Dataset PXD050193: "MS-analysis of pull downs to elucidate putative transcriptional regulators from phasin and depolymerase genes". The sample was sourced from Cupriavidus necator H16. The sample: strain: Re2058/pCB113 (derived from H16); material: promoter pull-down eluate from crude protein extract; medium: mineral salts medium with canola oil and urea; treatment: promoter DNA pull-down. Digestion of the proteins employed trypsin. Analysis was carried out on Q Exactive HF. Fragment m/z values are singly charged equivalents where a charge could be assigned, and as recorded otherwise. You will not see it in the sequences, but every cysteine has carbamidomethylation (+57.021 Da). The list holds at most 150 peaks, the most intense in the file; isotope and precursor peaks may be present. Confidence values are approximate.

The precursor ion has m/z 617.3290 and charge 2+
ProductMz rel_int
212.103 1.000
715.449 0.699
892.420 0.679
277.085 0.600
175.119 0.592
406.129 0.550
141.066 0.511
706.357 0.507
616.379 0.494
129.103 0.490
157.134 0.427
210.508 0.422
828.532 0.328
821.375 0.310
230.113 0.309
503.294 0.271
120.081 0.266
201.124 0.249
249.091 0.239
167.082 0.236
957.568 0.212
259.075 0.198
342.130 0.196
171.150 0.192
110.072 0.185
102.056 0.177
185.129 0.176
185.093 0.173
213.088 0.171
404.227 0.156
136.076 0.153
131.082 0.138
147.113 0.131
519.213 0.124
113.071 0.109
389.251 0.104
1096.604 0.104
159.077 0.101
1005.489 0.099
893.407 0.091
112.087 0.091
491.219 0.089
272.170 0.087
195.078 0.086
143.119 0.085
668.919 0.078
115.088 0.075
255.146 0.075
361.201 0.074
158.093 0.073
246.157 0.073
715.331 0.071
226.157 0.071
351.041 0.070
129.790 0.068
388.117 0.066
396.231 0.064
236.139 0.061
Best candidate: M(ox)EEIVIVSAAR [0.99]
PTMs: oxidation on M1
Molecular formula: C52H92N14O18S
Theoretical neutral mass: 1232.6435 Da
Precursor mass error: -0.0 ppm
Cleavages seen: 7 of 10
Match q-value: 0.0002
Protein: Acetyl-CoA C-acyltransferase (H16_A0170, Q0KF99)
Location: 1-11
Organism: Cupriavidus necator
Measured neutral mass: 1232.643 Da
Order not fixed by the main ion series: M1-E2, V5-I6, S8-A9
Labelled peaks: y1 (175.119) | y2 (246.157) | y4 (404.227) | y5 (503.294) | y7 (715.449) | y8 (828.532) | y9 (957.568) | b2 (277.085) | b3 (406.129) | b4 (519.213) | y1-NH3 (158.093) | b2-CH4SO (213.088) | b2-H2O (259.075) | b3-CH4SO (342.130) | b3-H2O (388.117) | a2 (249.091) | a4 (491.219) | internal SAA-H2O (212.103) | internal SAA (230.113) | imm. E (102.056) | imm. R-NH3 (112.087)